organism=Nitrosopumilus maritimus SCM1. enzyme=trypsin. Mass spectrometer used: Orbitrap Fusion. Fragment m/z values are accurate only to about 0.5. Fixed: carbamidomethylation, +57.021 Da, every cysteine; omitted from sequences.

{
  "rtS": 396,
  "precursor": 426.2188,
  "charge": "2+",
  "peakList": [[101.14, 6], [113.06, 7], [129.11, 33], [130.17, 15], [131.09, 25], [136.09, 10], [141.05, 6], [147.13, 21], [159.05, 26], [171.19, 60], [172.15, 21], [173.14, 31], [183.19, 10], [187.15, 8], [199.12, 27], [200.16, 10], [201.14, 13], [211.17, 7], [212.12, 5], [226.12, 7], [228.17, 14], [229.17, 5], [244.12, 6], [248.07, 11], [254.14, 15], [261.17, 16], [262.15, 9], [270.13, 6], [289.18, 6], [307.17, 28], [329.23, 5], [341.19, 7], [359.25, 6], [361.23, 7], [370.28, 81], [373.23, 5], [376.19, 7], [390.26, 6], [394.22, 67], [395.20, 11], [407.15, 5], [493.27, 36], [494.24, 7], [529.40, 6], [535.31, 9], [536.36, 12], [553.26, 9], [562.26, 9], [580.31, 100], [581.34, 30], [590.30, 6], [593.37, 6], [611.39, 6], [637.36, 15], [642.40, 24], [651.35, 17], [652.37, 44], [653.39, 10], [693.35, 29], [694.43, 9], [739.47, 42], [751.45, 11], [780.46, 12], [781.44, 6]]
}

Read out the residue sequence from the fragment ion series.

Precursor at m/z 426.2188 and 2+, hence neutral mass 850.423 Da.

y ladder, read from the C-terminal end, beginning with water plus a proton (19.018):
y1 147.13: +128.11 = K/Q
y2 307.17: +160.04 = C(+57.02)
y3 394.22: +87.05 = S
y4 493.27: +99.05 = V
y5 580.31: +87.04 = S
y6 693.35: +113.04 = L/I
y7 780.46: +87.11 = S
What is left from the last y ion to MH+: 70.97 = A

Take a proton (1.007) as the start and read the b series from the N-terminus:
b2 159.05: +158.04 = possibly A + S, or G + T
b4 359.25: +200.20 = possibly A + E, or L/I + S, or T + V

Matched peptide: ASLSVSCK. Calculated mass: 850.422 Da. These steps cannot tell L from I or K from Q.

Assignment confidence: secure, 99%
Peaks accounted for:
y5 580.31
y3 394.22
y4 493.27
y1-H2O 129.11
y5 isotope 581.34
y6 693.35
y2 307.17
b2 159.05
a2 131.09
y1 147.13
b3-H2O 254.14
y7 780.46
y3 isotope 395.20
y6 isotope 694.43
y5-H2O 562.26
b4-H2O 341.19
y3-H2O 376.19
y4 isotope 494.24
b4 359.25
y7 isotope 781.44
a3 244.12
y2-H2O 289.18
b2-H2O 141.05